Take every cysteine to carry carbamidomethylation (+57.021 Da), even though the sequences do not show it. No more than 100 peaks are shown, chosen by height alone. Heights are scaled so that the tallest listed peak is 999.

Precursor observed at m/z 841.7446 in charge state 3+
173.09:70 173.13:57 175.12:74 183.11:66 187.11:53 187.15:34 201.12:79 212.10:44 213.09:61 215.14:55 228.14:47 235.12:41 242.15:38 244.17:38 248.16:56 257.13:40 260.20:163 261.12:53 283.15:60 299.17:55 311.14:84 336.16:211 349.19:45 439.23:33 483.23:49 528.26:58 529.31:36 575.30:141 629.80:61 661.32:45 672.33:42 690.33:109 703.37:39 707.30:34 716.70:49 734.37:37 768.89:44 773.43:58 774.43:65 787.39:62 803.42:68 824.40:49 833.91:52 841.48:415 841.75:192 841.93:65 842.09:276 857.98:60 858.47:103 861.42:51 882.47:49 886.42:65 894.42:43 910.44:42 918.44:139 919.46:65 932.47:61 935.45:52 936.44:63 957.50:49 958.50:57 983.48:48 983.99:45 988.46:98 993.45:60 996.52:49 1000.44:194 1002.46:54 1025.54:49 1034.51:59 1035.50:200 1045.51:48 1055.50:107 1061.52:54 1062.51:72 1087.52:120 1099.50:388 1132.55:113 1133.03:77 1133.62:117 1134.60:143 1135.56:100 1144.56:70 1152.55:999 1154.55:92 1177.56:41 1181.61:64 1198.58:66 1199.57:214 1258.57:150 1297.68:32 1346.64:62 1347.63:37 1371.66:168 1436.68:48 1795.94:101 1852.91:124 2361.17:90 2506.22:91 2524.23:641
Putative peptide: YPDSHQLFVGNLPHDIDEGELK
Confidence in the match: high
Close rivals: nothing close
Modified residues: none
Formula: C113H167N29O37
Mass error: +1.7 ppm
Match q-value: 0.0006
Observed mass: 2522.212 Da
Assignments: y(2) 260.20; b(2) 261.12; y(9)^2 528.26; y(5) 575.30; b(11)^2 629.80; y(6)-H2O 672.33; y(6) 690.33; int. PHDIDE 707.30; y(19)^3 716.70; y(21)^3 787.39; y(7) 803.42; precursor^3 841.75; y(8) 918.44; b(8) 988.46; y(9) 1055.50; b(9) 1087.52; b(10) 1144.56; y(10) 1152.55; b(11) 1258.57; b(12) 1371.66; y(13) 1436.68; y(16) 1795.94

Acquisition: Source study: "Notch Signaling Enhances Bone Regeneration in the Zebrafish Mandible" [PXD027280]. Organism(s): Danio rerio. Recorded for this sample: material: regenerating mandible tissue. Digest: trypsin. Instrument | Q Exactive HF. The peak lists were processed by MaxQuant, which moves fragments of known charge to their 1+ m/z.